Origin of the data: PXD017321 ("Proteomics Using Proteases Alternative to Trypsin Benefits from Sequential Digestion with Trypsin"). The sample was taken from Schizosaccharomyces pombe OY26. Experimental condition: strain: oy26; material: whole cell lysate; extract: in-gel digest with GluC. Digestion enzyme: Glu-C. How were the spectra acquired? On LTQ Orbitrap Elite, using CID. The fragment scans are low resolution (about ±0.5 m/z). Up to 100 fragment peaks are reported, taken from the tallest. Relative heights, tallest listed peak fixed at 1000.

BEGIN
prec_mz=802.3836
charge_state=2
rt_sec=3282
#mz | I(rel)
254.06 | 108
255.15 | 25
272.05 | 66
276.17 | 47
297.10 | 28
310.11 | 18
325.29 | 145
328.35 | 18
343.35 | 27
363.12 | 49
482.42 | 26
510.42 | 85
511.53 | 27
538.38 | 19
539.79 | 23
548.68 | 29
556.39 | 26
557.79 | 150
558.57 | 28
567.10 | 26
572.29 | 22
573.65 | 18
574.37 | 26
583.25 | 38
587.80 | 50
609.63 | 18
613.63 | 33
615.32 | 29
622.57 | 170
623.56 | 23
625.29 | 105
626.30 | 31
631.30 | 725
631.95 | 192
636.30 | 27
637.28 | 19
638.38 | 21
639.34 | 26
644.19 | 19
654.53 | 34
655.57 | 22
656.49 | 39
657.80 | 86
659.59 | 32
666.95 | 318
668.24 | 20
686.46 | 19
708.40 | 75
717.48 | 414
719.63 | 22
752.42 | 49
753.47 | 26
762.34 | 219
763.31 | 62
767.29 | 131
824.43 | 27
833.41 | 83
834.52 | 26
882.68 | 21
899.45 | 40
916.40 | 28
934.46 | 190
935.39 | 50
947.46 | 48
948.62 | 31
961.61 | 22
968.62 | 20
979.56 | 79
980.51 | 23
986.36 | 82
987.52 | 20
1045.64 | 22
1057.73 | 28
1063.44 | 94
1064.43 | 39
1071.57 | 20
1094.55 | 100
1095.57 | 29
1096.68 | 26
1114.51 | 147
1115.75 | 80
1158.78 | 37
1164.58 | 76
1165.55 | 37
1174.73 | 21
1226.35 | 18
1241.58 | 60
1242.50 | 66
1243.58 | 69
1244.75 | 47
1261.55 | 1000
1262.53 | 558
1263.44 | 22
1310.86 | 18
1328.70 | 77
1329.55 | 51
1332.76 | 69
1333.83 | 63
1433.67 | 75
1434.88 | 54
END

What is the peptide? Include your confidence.
AVTAPTETAHDFSKE (0.99)

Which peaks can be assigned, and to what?
254.06 b3-H2O+ | 276.17 y2+ | 325.29 b4-H2O+ | 343.35 b4+ | 363.12 y3+ | 510.42 y4+ | 511.53 y4+ 13C | 622.57 y11-H2O++ | 625.29 y5+ | 626.30 y5+ 13C | 631.30 y11++ | 657.80 y12-H2O++ | 666.95 y12++ | 717.48 y13++ | 762.34 y6+ | 763.31 y6+ 13C | 767.29 y14++ | 824.43 b9-H2O+ | 833.41 y7+ | 834.52 y7+ 13C | 916.40 y8-H2O+ | 934.46 y8+ | 935.39 y8+ 13C | 979.56 b10+ | 980.51 b10+ 13C | 1063.44 y9+ | 1064.43 y9+ 13C | 1094.55 b11+ | 1095.57 b11+ 13C | 1164.58 y10+ | 1165.55 y10+ 13C | 1241.58 b12+ | 1243.58 y11-H2O+ | 1244.75 y11-H2O+ 13C | 1261.55 y11+ | 1262.53 y11+ 13C | 1328.70 b13+ | 1329.55 b13+ 13C | 1433.67 y13+

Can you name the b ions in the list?
b4, b10, b11, b12 and b13.

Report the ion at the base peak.
m/z 1261.55 is identified as y11+, representing the last 11 residues (PTETAHDFSKE), charge 1+.

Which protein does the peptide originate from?
Meiotically up-regulated protein C8C9.04 (SPAC8C9.04, O14273), residues 449 to 463.